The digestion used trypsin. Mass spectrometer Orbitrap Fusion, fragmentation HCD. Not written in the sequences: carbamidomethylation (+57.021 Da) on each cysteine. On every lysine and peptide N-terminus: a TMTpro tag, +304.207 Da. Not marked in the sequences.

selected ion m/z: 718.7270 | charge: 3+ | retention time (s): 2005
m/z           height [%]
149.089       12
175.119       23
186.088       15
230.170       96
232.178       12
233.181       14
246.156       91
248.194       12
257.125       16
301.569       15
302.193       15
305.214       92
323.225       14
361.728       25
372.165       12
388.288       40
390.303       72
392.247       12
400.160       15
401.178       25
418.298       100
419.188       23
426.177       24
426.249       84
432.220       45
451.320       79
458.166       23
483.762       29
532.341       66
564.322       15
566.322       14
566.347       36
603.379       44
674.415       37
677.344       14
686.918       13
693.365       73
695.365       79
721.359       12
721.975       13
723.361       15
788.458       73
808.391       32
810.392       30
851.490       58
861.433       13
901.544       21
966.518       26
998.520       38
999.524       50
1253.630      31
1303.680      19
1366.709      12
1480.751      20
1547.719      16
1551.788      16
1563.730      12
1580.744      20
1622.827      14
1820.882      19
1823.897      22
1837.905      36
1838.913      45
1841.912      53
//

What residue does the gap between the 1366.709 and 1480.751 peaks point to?
gap=114.042; residue=asparagine (N); residue mass=114.043

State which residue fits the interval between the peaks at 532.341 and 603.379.
With a residue mass of 71.037, alanine (A) matches the gap of 71.038.

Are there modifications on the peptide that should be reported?
The answer is no.

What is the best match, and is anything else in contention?
INAANIATDDERDK (confident)

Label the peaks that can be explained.
- 186.09: int. NA
- 257.13: int. NAA
- 305.21: intact tag
- 361.73: y(3)^2
- 390.30: a(1)
- 401.18: int. DER
- 418.30: b(1)
- 426.25: y(4)^2
- 451.32: y(1)
- 483.76: y(5)^2
- 532.34: b(2)
- 566.35: y(2)
- 603.38: b(3)
- 674.42: b(4)
- 788.46: b(5)
- 851.49: y(4)
- 901.54: b(6)
- 966.52: y(5)
- 1253.63: y(8)
- 1303.68: b(10)
- 1366.71: y(9)
- 1480.75: y(10)
- 1551.79: y(11)
- 1622.83: y(12)

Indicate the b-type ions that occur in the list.
b1, b2, b3, b4, b5, b6 and b10.

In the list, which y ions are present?
y1, y2, y3, y4, y5, y8, y9, y10, y11 and y12.

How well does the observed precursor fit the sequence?
Taking 718.7264 as the calculated m/z, the error equals +0.8 ppm.